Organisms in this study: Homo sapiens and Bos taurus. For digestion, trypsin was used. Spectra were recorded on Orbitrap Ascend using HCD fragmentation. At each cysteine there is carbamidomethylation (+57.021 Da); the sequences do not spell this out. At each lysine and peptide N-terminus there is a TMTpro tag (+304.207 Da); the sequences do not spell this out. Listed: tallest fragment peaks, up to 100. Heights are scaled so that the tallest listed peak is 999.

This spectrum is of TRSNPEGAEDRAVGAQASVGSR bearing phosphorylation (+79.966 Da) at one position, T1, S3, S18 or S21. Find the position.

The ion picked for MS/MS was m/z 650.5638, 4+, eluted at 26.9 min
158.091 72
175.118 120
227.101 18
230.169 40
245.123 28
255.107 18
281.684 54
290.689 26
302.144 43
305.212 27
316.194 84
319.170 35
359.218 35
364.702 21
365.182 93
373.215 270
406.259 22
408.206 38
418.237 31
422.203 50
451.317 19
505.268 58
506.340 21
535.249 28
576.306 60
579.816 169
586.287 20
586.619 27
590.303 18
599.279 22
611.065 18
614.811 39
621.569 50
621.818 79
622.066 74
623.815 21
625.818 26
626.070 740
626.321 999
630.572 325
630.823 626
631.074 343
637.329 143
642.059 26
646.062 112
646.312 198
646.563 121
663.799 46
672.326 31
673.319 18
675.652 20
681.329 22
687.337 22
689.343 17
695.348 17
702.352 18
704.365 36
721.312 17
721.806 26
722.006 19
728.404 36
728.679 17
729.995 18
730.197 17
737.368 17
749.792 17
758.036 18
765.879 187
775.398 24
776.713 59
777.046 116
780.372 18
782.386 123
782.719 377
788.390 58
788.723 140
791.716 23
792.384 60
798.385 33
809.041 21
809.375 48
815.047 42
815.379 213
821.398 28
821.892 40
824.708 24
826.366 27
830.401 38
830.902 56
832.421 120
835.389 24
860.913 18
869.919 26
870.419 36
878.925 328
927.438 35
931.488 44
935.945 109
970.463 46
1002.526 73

site: S3 | peptide: TRS[Phospho]NPEGAEDRAVGAQASVGSR. Ion(s) b(2)++ at 281.684 and b(1) at 406.259: match for S3, no match for T1. Putting the modification on S3 matches y(12)++ at 579.816, y(16)++ at 765.879 and y(18)++ at 878.925; putting it on S18 does not. With the modification on S3 there is a fit to y(12)++ at 579.816, y(16)++ at 765.879 and y(18)++ at 878.925; with it on S21 there is not.

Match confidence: 98%
Assigned peaks:
ion	m/z
y(1)-NH3	158.091
y(1)	175.118
PE internal	227.101
y(2)-NH3	245.123
b(2)++	281.684
y(3)-NH3	302.144
cleaved tag	305.212
b(3)-H3PO4++	316.194
y(3)	319.170
b(3)++	365.182
b(4)-H3PO4++	373.215
b(1)	406.259
y(4)	418.237
b(4)++	422.203
y(5)	505.268
b(6)++	535.249
y(6)	576.306
y(12)++	579.816
y(18)+++	586.287
y(18)+++ isotope	586.619
b(8)++	599.279
b(9)-H3PO4++	614.811
p-H3PO4++++	626.070
p-H3PO4++++ isotope	626.321
y(13)++	637.329
p-H2O++++	646.062
p-NH3++++	646.312
p-NH3++++ isotope	646.563
b(9)++	663.799
b(10)-H3PO4++	672.326
y(7)-NH3	687.337
y(7)	704.365
b(10)++	721.312
y(15)++	737.368
y(16)++	765.879
y(8)	775.398
b(21)+++	809.041
b(21)+++ isotope	809.375
y(17)-H2O++	821.398
y(17)-NH3++	821.892
b(4)-NH3	826.366
y(17)++	830.401
y(17)++ isotope	830.902
y(9)	832.421
y(18)-H2O++	869.919
y(18)-NH3++	870.419
y(18)++	878.925
y(19)-NH3++	927.438
y(10)	931.488
y(19)++	935.945
y(20)-H3PO4++	970.463
y(11)	1002.526